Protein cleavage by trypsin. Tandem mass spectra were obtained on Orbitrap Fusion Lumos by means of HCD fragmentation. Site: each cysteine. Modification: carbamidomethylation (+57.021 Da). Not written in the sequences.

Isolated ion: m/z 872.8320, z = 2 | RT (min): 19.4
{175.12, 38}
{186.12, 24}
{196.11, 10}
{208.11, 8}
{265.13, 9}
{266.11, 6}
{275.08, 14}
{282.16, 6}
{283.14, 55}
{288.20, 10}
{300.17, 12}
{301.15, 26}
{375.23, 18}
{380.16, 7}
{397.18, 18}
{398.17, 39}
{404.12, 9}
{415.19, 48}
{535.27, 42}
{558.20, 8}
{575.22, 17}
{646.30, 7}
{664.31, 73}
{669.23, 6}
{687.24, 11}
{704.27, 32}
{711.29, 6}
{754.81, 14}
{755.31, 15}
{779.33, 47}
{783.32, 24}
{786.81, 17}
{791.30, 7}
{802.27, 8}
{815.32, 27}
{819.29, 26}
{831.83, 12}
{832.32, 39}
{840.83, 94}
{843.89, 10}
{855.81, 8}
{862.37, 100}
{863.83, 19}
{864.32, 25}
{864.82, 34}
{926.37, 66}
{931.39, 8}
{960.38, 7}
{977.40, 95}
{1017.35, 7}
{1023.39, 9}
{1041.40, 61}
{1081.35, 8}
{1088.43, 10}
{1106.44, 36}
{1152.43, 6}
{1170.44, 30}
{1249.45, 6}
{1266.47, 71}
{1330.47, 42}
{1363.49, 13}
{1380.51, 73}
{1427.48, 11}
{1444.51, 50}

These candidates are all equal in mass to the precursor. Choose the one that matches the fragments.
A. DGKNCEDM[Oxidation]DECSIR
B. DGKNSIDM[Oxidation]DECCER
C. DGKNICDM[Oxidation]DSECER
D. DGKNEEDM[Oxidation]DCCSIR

Candidate A. Series b and y, matched ions: 19 for A, 7 for B, 8 for C and 10 for D.

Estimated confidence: 0.99
Fragment ions: 175.12: y1+ | 288.20: y2+ | 375.23: y3+ | 535.27: y4+ | 664.31: y5+ | 779.33: y6+ | 926.37: y7+ | 1041.40: y8+ | 1170.44: y9+ | 1330.47: y10+ | 1444.51: y11+ | 786.81: y12++ | 815.32: y13++ | 301.15: b3+ | 415.19: b4+ | 575.22: b5+ | 704.27: b6+ | 819.29: b7+ | 1081.35: b9+ | 646.30: y5-H2O+ | 862.37: y7-CH4SO+ | 977.40: y8-CH4SO+ | 1023.39: y8-H2O+ | 1106.44: y9-CH4SO+ | 1152.43: y9-H2O+ | 1266.47: y10-CH4SO+ | 1380.51: y11-CH4SO+ | 1427.48: y11-NH3+ | 754.81: y12-CH4SO++ | 783.32: y13-CH4SO++ | 283.14: b3-H2O+ | 397.18: b4-H2O+ | 398.17: b4-NH3+ | 558.20: b5-NH3+ | 687.24: b6-NH3+ | 802.27: b7-NH3+ | 1017.35: b9-CH4SO+ | 791.30: a7+ | 840.83: prec-CH4SO++ | 863.83: prec-H2O++ | 864.32: prec-NH3++ | 186.12: internal-GK | 275.08: internal-NC | 300.17: internal-GKN | 404.12: internal-NCE | 755.31: y12-CH4SO++ isotope | 864.82: prec-NH3++ isotope